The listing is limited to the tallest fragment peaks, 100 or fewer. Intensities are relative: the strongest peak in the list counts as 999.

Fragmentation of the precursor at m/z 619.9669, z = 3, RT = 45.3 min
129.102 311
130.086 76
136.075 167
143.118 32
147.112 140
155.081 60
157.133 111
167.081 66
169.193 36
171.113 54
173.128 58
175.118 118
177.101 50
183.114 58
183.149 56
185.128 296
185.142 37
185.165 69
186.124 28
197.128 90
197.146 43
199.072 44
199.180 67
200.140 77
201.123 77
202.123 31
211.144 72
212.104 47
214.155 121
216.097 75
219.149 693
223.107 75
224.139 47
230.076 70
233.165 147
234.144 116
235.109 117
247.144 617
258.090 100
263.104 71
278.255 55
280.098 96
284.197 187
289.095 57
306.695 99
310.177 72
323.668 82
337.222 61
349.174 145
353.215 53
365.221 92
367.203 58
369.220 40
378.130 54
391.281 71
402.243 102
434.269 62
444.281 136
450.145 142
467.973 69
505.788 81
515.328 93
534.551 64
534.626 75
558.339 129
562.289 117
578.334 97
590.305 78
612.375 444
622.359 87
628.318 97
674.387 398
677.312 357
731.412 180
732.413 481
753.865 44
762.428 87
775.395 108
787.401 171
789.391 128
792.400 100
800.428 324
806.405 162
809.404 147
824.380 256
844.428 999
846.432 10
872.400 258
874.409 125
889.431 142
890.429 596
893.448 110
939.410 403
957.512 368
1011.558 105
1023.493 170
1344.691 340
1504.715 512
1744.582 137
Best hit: LFKNDTSIDFDNVDSK
Match probability: 90%
Formula: C81H124N20O30 | Precursor mass error: -0.2 ppm | Source protein: PITH domain-containing protein (CAALFM_C203260WA, Q5AH92) | Residues: 110-125 | Organism: Candida albicans
Annotation:
129.10,y1-H2O
130.09,y1-NH3
147.11,y1
186.12,b3-H2O²⁺
233.17,a2
234.14,y2
349.17,y3
562.29,y5
677.31,y6
789.39,b7-NH3
806.41,b7
824.38,y7
939.41,y8

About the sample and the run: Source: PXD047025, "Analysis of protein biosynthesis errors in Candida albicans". Organism: Candida albicans. Sample details: strain: T0; genotype: wild type; material: cells; medium: YPD; time: exponential phase (OD 1.0-1.5). Proteolysis was carried out with trypsin. Data acquired on Q Exactive.